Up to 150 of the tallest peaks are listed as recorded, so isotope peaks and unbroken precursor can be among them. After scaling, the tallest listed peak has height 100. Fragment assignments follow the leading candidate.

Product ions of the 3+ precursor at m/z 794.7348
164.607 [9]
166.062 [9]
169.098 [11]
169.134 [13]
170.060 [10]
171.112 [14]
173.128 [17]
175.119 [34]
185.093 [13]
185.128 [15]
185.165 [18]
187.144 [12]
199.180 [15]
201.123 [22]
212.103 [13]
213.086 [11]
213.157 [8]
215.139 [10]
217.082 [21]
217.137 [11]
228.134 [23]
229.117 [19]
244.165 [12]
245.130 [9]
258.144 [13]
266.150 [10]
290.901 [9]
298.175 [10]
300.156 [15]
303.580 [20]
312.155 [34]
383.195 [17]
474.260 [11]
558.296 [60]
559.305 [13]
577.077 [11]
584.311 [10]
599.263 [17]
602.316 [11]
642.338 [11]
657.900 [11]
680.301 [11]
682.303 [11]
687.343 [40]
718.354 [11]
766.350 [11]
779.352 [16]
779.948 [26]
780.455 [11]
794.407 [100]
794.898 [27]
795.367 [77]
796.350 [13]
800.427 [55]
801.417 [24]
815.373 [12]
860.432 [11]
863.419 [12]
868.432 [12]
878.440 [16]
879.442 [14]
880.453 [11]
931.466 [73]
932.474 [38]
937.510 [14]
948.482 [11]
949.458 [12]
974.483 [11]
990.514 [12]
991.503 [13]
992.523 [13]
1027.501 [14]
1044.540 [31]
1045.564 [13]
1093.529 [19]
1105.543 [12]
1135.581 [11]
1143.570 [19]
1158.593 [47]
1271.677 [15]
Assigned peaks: 175.119 = y(1), 558.296 = y(5), 687.343 = y(6), 800.427 = y(7), 931.466 = y(8), 1044.540 = y(9), 1158.593 = y(10), 1271.677 = y(11), 312.155 = b(3), 383.195 = b(4), 599.263 = b(6), 991.503 = y(18)-H2O++, 682.303 = b(7)-H2O, 796.350 = b(8)-H2O, 298.175 = int(PSL), 300.156 = int(LAD), 932.474 = y(8) 13C
Assignment: [-17.0265]-QSLADTTNPSLINIMIEPQGTR, high
Modifications: cyclisation to pyroglutamate on the N-terminus | Calculated mass: 2381.1897 Da | Precursor mass error: -3.0 ppm | Bond coverage: 11 of 21 | From protein: 2-hydroxyacyl-CoA lyase 1 (HACL1, F1MVP8) | Position in protein: 547-568 | Neutral mass: 2381.183 Da

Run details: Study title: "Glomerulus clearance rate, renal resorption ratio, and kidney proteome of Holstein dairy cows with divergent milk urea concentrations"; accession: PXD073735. Biological source: Bos taurus. Conditions of this sample: strain: German Holstein; material: kidney cortex and medulla; medium: total mixed ration, 15% crude protein. Enzymatic digestion was performed using trypsin. Instrument used: Q Exactive HF.